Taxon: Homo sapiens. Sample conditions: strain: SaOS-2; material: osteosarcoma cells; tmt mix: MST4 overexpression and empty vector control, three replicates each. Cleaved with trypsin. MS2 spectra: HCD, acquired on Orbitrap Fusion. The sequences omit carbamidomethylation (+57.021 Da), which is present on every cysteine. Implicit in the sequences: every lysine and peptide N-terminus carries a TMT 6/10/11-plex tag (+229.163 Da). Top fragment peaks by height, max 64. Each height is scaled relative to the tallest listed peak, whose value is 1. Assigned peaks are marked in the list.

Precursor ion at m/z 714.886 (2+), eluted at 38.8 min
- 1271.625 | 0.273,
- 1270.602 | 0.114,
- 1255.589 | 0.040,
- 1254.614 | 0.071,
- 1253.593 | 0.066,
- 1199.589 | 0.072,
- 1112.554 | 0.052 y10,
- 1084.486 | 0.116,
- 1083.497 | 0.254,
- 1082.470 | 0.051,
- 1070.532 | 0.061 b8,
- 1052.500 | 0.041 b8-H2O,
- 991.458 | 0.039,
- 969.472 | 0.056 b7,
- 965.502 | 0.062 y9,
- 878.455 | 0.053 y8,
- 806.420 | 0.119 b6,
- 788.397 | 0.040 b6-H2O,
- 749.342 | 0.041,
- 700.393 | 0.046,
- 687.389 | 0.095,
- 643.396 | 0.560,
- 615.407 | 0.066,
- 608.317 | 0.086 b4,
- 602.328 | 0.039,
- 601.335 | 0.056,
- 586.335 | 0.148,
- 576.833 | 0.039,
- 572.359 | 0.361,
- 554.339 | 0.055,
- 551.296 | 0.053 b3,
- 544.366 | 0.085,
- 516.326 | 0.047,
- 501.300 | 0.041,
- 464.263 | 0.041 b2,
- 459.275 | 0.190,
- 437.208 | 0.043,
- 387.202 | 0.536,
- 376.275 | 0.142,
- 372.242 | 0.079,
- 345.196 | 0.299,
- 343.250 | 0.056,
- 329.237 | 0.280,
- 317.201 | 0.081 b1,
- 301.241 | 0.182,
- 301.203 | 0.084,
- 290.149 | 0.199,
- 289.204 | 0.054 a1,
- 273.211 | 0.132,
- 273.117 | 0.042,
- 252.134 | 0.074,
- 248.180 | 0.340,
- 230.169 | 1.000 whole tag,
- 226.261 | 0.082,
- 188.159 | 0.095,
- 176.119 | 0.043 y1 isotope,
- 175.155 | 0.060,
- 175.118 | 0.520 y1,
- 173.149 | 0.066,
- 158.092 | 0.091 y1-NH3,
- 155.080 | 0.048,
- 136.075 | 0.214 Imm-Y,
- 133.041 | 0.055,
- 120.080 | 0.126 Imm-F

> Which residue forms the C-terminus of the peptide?
Arginine (R).

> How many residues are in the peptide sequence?
Peptide length = 11 residues.

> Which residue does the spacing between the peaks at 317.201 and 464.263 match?
Here the gap is 147.062, a match for phenylalanine (F) with its residue mass of 147.068.

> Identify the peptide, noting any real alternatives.
SFSGPTYTLAR
Chance of being right: 0.99

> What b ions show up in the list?
b1, b2, b3, b4, b6, b7 and b8.